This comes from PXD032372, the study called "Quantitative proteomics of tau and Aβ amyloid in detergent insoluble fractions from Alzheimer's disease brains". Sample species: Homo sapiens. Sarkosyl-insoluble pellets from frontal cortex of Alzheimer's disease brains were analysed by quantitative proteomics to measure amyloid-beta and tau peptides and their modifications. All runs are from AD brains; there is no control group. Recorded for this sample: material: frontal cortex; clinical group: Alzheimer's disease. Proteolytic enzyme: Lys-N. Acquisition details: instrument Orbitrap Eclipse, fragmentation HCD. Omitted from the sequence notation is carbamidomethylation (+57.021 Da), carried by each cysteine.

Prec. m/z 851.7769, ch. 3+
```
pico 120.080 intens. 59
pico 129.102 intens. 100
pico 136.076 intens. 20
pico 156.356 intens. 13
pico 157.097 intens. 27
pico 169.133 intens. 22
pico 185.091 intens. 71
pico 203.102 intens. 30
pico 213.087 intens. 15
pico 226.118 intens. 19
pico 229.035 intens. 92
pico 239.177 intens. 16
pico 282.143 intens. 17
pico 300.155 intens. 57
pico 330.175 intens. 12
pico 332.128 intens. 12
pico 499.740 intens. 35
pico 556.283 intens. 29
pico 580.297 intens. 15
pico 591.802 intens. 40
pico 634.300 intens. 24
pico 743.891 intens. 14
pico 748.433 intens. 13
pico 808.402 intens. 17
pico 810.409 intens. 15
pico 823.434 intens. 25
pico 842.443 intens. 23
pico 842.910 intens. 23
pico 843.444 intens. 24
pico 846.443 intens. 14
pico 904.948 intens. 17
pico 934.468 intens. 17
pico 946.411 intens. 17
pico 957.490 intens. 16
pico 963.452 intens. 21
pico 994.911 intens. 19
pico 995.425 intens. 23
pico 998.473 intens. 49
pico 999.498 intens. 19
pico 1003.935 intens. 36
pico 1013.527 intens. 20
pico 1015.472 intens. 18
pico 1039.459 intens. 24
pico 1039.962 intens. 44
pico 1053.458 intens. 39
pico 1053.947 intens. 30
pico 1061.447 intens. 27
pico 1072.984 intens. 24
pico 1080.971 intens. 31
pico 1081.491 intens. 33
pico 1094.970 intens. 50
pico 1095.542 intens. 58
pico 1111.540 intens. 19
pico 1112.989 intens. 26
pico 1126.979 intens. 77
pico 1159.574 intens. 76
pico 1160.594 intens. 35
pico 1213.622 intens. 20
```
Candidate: KNSGM[Oxidation]PPGAAAIAVLPVTLDTPM[Oxidation]NR, 90%
Mods: oxidation on M5 and oxidation on M23; Chemical formula: C109H185N31O35S2; Calculated monoisotopic mass: 2552.3091 Da; Mass error: -0.1 ppm; Explained intensity: 19%; Bonds covered: 7 of 24; Protein match: Dihydropteridine reductase (QDPR, P09417); Protein's organism: Homo sapiens; Residues whose order the peaks leave open: K1-S3, G4-A11, V14-L15, P16-V17, T18-D20, T21-R25
Peak annotations:
1159.574  y10
998.473  b11
591.802  b13^2
499.740  b11^2
556.283  b12^2
634.300  y5
963.452  y8
1111.540  b12
226.118  b2-NH3
580.297  y10^2
330.175  b3